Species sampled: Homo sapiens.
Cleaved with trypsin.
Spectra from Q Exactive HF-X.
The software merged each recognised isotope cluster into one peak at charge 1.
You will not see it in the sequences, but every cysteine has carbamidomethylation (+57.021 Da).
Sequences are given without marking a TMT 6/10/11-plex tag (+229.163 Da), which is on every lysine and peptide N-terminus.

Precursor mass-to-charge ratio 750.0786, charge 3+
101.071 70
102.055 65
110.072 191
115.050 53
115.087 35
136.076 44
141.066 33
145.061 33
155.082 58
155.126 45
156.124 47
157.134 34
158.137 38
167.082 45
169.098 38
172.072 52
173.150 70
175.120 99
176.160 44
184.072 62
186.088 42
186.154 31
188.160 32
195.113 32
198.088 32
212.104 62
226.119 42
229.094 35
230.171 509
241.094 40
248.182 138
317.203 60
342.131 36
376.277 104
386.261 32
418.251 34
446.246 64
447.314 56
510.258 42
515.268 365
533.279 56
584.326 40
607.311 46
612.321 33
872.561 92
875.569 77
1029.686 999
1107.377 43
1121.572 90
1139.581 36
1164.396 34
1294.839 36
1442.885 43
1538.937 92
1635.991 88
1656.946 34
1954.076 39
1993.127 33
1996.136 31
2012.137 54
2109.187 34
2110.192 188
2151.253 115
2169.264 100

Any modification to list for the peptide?
Yes. Modification(s): phosphorylation on S3.

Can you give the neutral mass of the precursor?
2247.214 Da = 3 × (m/z − 1.00728).

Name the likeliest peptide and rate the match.
SES[Phospho]PPPLSDPKQAK
Confidence: 0.90
Next best: SESPPPLS[Phospho]DPKQAK (0.10)

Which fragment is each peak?
101.071 → immonium Q
102.055 → immonium E
230.171 → tag ion
317.203 → b1
376.277 → y1
418.251 → a2
446.246 → b2
447.314 → y2
510.258 → PPLSD internal
515.268 → b3-H3PO4
607.311 → PPPLSD internal
612.321 → b4-H3PO4
1029.686 → y5
1121.572 → b9-H3PO4
1538.937 → y10
1635.991 → y11

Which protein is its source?
Bromodomain-containing protein 3 (BRD3, Q15059), residues 261 to 274.

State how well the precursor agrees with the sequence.
Theoretical m/z = 750.0780, thus error = +0.9 ppm.